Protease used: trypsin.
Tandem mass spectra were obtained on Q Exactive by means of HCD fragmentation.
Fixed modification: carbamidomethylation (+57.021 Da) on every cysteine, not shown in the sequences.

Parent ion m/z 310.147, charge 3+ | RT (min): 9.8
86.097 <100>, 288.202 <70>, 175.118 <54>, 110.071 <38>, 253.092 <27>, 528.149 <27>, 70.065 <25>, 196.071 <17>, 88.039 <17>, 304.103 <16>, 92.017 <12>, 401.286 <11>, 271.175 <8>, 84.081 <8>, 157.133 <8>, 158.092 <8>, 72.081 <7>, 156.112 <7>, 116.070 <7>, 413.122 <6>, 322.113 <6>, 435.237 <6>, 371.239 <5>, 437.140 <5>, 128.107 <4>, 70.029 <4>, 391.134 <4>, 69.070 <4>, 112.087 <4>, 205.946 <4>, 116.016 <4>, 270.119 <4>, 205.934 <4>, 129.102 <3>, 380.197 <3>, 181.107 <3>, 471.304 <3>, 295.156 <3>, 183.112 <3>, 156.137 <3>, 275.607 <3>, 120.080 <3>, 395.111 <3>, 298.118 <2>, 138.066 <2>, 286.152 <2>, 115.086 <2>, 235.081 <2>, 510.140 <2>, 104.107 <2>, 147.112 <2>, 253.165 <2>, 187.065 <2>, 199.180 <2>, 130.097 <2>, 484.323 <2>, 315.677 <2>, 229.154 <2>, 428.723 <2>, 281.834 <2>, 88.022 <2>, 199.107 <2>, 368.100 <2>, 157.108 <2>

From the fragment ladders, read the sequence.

The 3+ precursor at m/z 310.147 corresponds to a neutral mass of 927.419 Da.

y ladder (C-terminus first), start = water + proton (19.018):
y1 175.118: +156.100 = R
y2 288.202: +113.084 = L/I
y3 401.286: +113.084 = L/I
Subtract the last y ion from the whole peptide (MH+): 527.14 = an unresolved gap

The b series is read from the N-terminus and starts from a proton (1.007):
b2 253.092: +252.085 = tentatively D + H, order unknown
b3 413.122: +160.030 = C(+57.02)
b4 528.149: +115.027 = D
Final b -> MH+ less water: 382.27 = an unresolved gap

So far the sequence reads <252.085>CDLLR, with masses in place of the unread parts. I and L are not distinguished.

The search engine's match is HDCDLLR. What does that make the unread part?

HD accounts for the 252.085 gap (calc. 252.086).
Its calculated mass is 927.423 Da, and the precursor gives 927.419.

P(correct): 99%
Interpreted peaks:
- Imm-L/I, 86.10
- Imm-D, 88.04
- Imm-H, 110.07
- Imm-R-NH3, 112.09
- y1-H2O, 157.11
- y1-NH3, 158.09
- y1, 175.12
- b2-H2O, 235.08
- b2, 253.09
- y2-NH3, 271.18
- y2, 288.20
- b3-H2O, 395.11
- y3, 401.29
- b3, 413.12
- b4-H2O, 510.14
- b4, 528.15